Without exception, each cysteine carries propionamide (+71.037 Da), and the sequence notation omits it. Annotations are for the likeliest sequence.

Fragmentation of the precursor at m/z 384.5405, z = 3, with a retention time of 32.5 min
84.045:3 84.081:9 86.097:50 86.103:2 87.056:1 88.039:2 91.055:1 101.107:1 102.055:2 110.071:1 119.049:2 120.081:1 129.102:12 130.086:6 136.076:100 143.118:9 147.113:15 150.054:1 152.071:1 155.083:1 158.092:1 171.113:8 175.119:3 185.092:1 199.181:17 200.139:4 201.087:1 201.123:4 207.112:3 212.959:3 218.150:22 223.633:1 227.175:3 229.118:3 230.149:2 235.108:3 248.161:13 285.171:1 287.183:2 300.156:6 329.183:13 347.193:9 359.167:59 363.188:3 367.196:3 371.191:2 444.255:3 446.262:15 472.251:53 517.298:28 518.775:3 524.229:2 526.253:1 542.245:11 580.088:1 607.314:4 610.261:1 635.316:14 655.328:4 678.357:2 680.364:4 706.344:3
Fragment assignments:
y1 +K 147.11
y2 +A 218.15
y3 +E 347.19
y4 +V 446.26
y4^2 223.63
y5 +A 517.30
y6 +Y 680.36
b3 +RSD 359.17
b4 +L 472.25
b5 +Y 635.32
y1-H2O 129.10
y1-NH3 130.09
y2-H2O 200.14
y2-NH3 201.12
y3-H2O 329.18
a4 444.26
int(AV-CO) 143.12
int(AV) 171.11
int(EA) 201.09
int(YA-CO) 207.11
int(DL) 229.12
int(YA) 235.11
int(AVE) 300.16
int(AVEA) 371.19
immonium E-H2O 84.05
immonium K-NH3 84.08
immonium L/I 86.10
immonium D 88.04
immonium K 101.11
immonium E 102.06
immonium Y 136.08
Candidate sequences:
* RSDLYAVEAK	99%
Mods: none
Formula: C50H82N14O17
Precursor mass error: +1.2 ppm
Bond coverage: 7 of 9
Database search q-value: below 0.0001
Order not shown by the fragments: R1-D3

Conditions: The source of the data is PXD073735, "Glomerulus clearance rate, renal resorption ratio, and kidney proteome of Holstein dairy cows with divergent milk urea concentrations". The analysed material came from Bos taurus. Sample details: strain: German Holstein; material: kidney cortex and medulla; medium: total mixed ration, 15% crude protein. The protease here was trypsin. Data acquired on Q Exactive HF.